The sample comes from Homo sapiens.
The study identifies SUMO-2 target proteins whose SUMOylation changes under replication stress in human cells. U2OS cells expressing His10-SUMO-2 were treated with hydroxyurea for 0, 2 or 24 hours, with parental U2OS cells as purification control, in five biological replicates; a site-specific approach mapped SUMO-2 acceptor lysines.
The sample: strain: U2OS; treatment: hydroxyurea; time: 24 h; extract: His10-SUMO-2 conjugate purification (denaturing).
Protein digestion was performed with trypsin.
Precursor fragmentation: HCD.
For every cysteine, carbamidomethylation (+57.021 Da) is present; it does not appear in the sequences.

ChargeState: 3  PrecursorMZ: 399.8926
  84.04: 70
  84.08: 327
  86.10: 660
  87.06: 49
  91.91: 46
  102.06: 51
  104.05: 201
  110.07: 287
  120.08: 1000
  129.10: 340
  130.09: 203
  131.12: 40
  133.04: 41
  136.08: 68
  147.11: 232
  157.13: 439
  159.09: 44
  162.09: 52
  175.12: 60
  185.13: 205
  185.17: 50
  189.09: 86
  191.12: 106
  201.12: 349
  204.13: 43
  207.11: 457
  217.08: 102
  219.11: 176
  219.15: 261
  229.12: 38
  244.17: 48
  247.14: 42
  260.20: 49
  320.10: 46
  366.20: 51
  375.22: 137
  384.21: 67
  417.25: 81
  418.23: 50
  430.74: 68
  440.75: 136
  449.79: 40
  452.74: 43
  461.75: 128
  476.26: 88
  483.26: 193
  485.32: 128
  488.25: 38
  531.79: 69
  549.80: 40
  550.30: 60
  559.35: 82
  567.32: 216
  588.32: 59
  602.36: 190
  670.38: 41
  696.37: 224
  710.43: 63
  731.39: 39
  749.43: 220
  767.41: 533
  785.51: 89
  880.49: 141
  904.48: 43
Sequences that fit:
* VFALAEYRTK [secure, 99%]
Molecular formula: C56H88N14O15
Theoretical neutral mass: 1196.6554 Da
Mass error: +0.5 ppm
Explained intensity: 59%
Organism: Homo sapiens
Measured neutral mass: 1196.656 Da
Order not fixed by the main ion series: Y7-T9
Fragment assignments: 120.08 imm(F); 86.10 imm(L/I); 767.41 y6; 157.13 int. AL-CO; 129.10 y1-H2O; 84.08 imm(K-NH3); 219.15 a2; 147.11 y1; 696.37 y5; 567.32 y4; 185.13 int. AL; 130.09 y1-NH3; 219.11 int. FA; 880.49 y7; 440.75 y7 2+; 191.12 int. FA-CO; 476.26 y8 2+; 84.04 imm(E-H2O); 136.08 imm(Y); 384.21 y6 2+; 550.30 y4-NH3; 102.06 imm(E); 247.14 b2; 549.80 y9 2+